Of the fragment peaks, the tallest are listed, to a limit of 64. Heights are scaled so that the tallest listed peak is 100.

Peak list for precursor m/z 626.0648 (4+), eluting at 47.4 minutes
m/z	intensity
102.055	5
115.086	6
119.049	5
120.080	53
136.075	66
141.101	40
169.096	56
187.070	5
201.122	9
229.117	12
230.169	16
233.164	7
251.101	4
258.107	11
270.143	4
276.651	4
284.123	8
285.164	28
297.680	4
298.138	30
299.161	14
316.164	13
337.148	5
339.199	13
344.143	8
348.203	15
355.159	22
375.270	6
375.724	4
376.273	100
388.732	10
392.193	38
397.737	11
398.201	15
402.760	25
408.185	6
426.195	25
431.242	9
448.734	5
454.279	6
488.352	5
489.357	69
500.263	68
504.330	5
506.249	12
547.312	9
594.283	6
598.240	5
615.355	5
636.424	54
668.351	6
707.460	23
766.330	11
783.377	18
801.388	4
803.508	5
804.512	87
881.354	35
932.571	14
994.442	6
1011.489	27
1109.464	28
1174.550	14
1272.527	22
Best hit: [+229.1629]-SNS[+79.9663]PADLDYPAEGAPAFLK[+229.1629]
How sure: high
Alternatives: none
Mods: a TMT 6/10/11-plex tag on the N-terminus, phosphorylation on S3 and a TMT 6/10/11-plex tag on K19
Elemental formula: C104[13C]8H172N23[15N]2O37P
Monoisotopic mass: 2500.2293 Da
Error: +0.3 ppm
Explained intensity: 80%
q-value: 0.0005
Source protein: Ral GTPase-activating protein catalytic subunit alpha 2 (ralgapa2, A0A2R8QI48)
Position in protein: 859-877
Protein's organism: Danio rerio
Precursor neutral mass: 2500.230 Da
Order taken from the database: S1-N2, P4-A5, P10-E12, G13-A14
Annotation:
102.055	5	Imm-E
115.086	6	unassigned
119.049	5	unassigned
120.080	53	Imm-F
136.075	66	Imm-Y
141.101	40	internal PA-CO
169.096	56	internal PA
187.070	5	internal AD
201.122	9	internal DL-CO
229.117	12	internal DL
230.169	16	whole tag
233.164	7	unassigned
251.101	4	unassigned
258.107	11	internal AEG
270.143	4	unassigned
276.651	4	unassigned
284.123	8	internal PAD
285.164	28	unassigned
297.680	4	unassigned
298.138	30	internal PAE
299.161	14	unassigned
316.164	13	internal PAF
337.148	5	unassigned
339.199	13	unassigned
344.143	8	internal DLD
348.203	15	unassigned
355.159	22	internal PAEG
375.270	6	unassigned
375.724	4	unassigned
376.273	100	y(1)
388.732	10	unassigned
392.193	38	unassigned
397.737	11	unassigned
398.201	15	unassigned
402.760	25	y(5)(2+)
408.185	6	unassigned
426.195	25	internal PAEGA
431.242	9	b(2)
448.734	5	unassigned
454.279	6	unassigned
488.352	5	unassigned
489.357	69	y(2)
500.263	68	b(3)-H3PO4
504.330	5	unassigned
506.249	12	unassigned
547.312	9	unassigned
594.283	6	unassigned
598.240	5	b(3)
615.355	5	y(10)(2+)
636.424	54	y(3)
668.351	6	b(5)-H3PO4
707.460	23	y(4)
766.330	11	b(5)
783.377	18	b(6)-H3PO4
801.388	4	unassigned
803.508	5	unassigned
804.512	87	y(5)
881.354	35	b(6)
932.571	14	y(7)
994.442	6	b(7)
1011.489	27	b(8)-H3PO4
1109.464	28	b(8)
1174.550	14	b(9)-H3PO4
1272.527	22	b(9)

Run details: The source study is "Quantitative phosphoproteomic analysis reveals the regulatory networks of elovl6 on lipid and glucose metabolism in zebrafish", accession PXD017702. Organism(s): Danio rerio. Sample conditions: material: liver; extract: IMAC phosphopeptide enrichment; tmt mix: wild type and elovl6 knockout livers. The protease here was trypsin. Measured on Q Exactive Plus (HCD).